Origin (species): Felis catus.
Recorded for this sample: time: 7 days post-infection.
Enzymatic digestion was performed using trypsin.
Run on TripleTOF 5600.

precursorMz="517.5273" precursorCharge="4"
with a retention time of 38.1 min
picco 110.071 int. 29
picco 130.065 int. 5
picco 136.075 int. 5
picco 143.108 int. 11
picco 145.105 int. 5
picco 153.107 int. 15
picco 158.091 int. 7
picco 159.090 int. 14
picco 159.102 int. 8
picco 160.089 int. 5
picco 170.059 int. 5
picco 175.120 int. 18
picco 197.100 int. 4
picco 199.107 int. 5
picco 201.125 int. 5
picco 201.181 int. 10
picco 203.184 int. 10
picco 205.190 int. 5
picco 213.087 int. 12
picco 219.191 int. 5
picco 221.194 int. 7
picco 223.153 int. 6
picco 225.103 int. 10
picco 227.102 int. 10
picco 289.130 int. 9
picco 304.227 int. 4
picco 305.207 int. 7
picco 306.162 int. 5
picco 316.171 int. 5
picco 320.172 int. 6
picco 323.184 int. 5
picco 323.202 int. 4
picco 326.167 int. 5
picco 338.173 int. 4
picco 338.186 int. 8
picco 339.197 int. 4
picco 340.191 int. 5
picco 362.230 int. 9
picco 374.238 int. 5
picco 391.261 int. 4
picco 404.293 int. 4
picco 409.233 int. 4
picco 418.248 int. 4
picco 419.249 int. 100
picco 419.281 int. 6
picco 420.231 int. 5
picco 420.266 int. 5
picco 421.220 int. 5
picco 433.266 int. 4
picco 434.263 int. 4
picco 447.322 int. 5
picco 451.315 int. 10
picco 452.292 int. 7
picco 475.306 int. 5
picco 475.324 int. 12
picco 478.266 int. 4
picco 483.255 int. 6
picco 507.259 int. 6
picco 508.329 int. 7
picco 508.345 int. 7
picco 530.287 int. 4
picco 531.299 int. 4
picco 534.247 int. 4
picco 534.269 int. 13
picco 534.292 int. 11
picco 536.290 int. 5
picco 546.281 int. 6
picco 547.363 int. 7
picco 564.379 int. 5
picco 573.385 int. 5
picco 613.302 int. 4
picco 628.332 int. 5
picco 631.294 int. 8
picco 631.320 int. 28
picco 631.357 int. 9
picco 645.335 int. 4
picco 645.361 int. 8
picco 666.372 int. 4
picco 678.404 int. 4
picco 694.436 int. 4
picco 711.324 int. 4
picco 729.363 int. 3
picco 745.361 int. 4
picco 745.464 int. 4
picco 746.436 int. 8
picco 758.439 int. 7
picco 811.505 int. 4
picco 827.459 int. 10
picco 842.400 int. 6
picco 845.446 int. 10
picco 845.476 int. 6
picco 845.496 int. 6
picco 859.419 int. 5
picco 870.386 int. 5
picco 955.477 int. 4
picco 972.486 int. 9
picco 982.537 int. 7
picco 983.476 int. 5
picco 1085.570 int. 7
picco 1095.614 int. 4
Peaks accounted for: 175.120 [y1 +R], 306.162 [y2 +M], 534.269 [y4 +DI], 631.320 [y5 +P], 316.171 [y5²⁺], 745.361 [y6 +N], 859.419 [y7 +N], 972.486 [y8 +L], 1085.570 [y9 +L], 419.249 [b1 +[iTRAQ8plex]-N], 645.361 [b3 +PE], 758.439 [b4 +I], 845.476 [b5 +S], 982.537 [b6 +H], 1095.614 [b7 +L], 158.091 [y1-NH3], 289.130 [y2-NH3], 613.302 [y5-H2O], 955.477 [y8-NH3], 534.292 [y9-H2O²⁺], 628.332 [b3-NH3], 827.459 [b5-H2O], 483.255 [b6-NH3²⁺], 391.261 [a1], 199.107 [PE-CO internal], 201.125 [IS internal], 213.087 [PD internal], 227.102 [PE internal], 320.172 [ISH-H2O internal], 338.186 [ISH internal], 340.191 [PEI internal], 110.071 [H immonium]
Sequence: [iTRAQ8plex]-NPEISHLLNNPDIMR - near certain
Modifications: an iTRAQ 8-plex tag on the N-terminus
Chemical formula: C82[13C]7H147N26[15N]O27S
Matched intensity: 47%
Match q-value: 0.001
Source protein: Ubiquitin-like domain-containing protein (UBQLN2, A0ABI7W3R3)
Taxon: Felis catus